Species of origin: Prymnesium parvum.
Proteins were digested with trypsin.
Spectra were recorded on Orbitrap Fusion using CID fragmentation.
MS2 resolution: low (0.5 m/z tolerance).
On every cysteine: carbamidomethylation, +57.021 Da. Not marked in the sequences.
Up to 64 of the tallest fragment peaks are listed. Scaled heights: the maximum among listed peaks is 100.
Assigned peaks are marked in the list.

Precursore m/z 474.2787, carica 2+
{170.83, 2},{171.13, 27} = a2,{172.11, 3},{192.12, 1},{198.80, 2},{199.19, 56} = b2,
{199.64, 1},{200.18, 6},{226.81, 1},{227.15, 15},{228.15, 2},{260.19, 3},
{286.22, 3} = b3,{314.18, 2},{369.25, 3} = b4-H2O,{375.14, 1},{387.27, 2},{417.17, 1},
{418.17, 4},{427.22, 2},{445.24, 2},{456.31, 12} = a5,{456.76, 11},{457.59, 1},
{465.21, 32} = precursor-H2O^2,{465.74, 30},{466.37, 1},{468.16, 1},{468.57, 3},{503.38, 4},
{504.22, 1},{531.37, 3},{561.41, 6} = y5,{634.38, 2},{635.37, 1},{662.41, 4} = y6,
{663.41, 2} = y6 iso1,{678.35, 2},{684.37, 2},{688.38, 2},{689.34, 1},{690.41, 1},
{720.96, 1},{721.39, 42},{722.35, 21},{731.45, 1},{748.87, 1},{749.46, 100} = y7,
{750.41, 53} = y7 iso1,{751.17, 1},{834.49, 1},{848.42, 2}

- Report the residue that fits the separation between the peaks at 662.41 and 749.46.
  The interval measures 87.05 and matches serine (S), residue mass 87.03.

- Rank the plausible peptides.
  VVSTPLGFK
P(correct): 98%

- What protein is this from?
  Uncharacterized protein (AB1Y20_019981, A0AB34JTT7), residues 586 to 594.

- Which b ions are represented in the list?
  b2 and b3.

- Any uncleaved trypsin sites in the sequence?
  Zero.